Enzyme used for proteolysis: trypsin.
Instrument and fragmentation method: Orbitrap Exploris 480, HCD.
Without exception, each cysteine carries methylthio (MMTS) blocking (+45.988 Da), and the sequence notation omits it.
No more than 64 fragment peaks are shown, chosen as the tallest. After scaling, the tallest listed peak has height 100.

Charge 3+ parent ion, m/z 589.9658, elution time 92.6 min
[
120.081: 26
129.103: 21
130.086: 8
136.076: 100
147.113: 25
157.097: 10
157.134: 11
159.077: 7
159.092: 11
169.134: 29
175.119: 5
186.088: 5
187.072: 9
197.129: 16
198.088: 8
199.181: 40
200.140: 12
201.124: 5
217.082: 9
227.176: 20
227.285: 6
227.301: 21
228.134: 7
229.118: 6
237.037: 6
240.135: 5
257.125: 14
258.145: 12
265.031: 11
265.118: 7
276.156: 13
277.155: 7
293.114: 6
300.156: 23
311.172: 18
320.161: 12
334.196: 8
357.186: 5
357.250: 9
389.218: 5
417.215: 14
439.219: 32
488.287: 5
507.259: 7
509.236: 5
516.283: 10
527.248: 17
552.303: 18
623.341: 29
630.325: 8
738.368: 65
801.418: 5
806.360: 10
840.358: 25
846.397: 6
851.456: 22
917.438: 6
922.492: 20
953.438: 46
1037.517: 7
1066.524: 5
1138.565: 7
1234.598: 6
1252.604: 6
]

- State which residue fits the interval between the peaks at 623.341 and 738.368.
  With a residue mass of 115.027, aspartate (D) matches the gap of 115.027.

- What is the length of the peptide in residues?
  Peptide length = 16 residues.

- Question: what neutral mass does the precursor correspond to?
  1766.876 Da [(m/z − 1.00728) × 3].

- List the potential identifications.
  VGYPVNTDALDALYEK - 99%

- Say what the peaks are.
  a_2 at 129.103, y_1-NH3 at 130.086, imm(Y) at 136.076, y_1 at 147.113, b_2 at 157.097, int. DA-CO at 159.077, int. PV-CO at 169.134, int. DA at 187.072, int. PV at 197.129, int. LD-CO at 201.124, int. TD at 217.082, int. LD at 229.118, y_2-H2O at 258.145, int. YE-CO at 265.118, y_2 at 276.156, int. LY at 277.155, int. YE at 293.114, int. DAL at 300.156, int. PVN at 311.172, b_3 at 320.161, a_4 at 389.218, b_4 at 417.215, y_3 at 439.219, a_5 at 488.287, b_5 at 516.283, int. PVNTD at 527.248, y_4 at 552.303, y_5 at 623.341, b_6 at 630.325, y_6 at 738.368, b_8 at 846.397, y_7 at 851.456, b_9 at 917.438, y_8 at 922.492, y_9 at 1037.517, y_10 at 1138.565, y_11-H2O at 1234.598, y_11 at 1252.604

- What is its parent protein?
  Dihydrolipoyllysine-residue acetyltransferase component 4 of pyruvate dehydrogenase complex, chloroplastic (LTA2, Q9SQI8), residues 286 to 301; number of other genes with the same peptide: 2.

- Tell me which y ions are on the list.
  y1, y2, y3, y4, y5, y6, y7, y8, y9, y10 and y11.

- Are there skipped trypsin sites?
  The peptide contains none.